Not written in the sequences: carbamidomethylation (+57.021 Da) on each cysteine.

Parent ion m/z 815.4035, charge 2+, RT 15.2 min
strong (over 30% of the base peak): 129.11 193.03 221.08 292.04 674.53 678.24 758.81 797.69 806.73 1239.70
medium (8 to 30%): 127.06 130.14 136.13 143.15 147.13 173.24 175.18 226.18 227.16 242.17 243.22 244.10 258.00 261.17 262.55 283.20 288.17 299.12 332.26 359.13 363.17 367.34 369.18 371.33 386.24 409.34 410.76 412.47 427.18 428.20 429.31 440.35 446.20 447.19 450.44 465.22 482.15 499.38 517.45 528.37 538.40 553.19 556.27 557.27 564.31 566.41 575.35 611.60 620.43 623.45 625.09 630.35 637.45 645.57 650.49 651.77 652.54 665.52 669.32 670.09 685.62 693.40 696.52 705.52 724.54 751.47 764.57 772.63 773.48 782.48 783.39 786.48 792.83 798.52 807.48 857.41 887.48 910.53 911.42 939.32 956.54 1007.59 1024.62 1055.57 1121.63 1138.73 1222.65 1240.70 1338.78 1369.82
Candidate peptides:
1. GYAVTNNHVVENANK: 99%
Chemical formula: C69H108N22O24
Monoisotopic mass: 1628.7907 Da
Source protein: Probable serine protease do-like (degP, P57322)
Neutral mass: 1628.792 Da
Explained peaks:
* 129.11 = y1-H2O
* 136.13 = imm(Y)
* 147.13 = y1
* 193.03 = a2
* 221.08 = b2
* 243.22 = y2-H2O
* 261.17 = y2
* 292.04 = b3
* 332.26 = y3
* 363.17 = a4
* 446.20 = y4
* 575.35 = y5
* 620.43 = y11²⁺
* 670.09 = y12²⁺
* 674.53 = y6
* 705.52 = y13²⁺
* 773.48 = y7
* 806.73 = parent-H2O²⁺
* 857.41 = b8
* 910.53 = y8
* 911.42 = y8+i
* 956.54 = b9
* 1007.59 = y9-NH3
* 1024.62 = y9
* 1055.57 = b10
* 1121.63 = y10-NH3
* 1138.73 = y10
* 1222.65 = y11-NH3
* 1239.70 = y11
* 1240.70 = y11+i
* 1338.78 = y12

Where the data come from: The sample was taken from Buchnera aphidicola str. APS (Acyrthosiphon pisum). Buchnera cells isolated from pea aphids, lysed (lysozyme, EDTA, Triton, DNase), pH 10, 5000g spins, 30,000g pellet in TET buffer; SDS-PAGE bands excised; C18 nanoLC-MS/MS on Orbitrap Fusion, HCD; SEQUEST/Proteome Discoverer. Sample details: strain: APS (symbiont of Acyrthosiphon pisum); material: Buchnera cells isolated from pea aphids; host: Acyrthosiphon pisum line LSR1, 4th instar. For digestion, trypsin was used. The peptides were measured on Orbitrap Fusion. Expect fragment mass errors of up to 0.5 m/z.